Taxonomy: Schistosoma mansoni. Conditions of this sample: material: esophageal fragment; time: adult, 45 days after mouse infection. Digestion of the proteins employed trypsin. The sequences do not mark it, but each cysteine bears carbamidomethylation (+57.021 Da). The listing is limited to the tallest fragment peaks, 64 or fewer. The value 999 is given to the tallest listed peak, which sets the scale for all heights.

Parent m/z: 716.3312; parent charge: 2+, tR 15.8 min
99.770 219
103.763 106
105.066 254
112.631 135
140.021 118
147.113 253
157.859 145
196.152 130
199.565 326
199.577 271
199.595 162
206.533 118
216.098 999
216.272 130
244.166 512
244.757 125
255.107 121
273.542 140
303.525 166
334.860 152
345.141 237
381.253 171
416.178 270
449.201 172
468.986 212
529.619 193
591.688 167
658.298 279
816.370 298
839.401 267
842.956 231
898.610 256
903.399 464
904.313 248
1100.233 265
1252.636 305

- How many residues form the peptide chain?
  It contains 13 residues.

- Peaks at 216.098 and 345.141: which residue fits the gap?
  Measured gap 129.043 versus residue mass 129.043: a match to glutamate (E).

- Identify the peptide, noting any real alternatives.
  SQEAISSSM[Oxidation]HNPK, 0.99

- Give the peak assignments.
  {"147.11": "y1", "216.10": "b2", "244.17": "y2", "345.14": "b3", "416.18": "b4", "816.37": "y7", "839.40": "y8-CH4SO", "903.40": "y8"}

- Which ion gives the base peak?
  The peak at m/z 216.098 is b2: the first 2 residues (SQ), charge 1+.

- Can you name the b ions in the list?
  b2, b3 and b4.

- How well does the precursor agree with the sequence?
  The mass error is +1.3 ppm, as the calculated m/z is 716.3303.

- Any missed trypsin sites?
  Zero missed sites.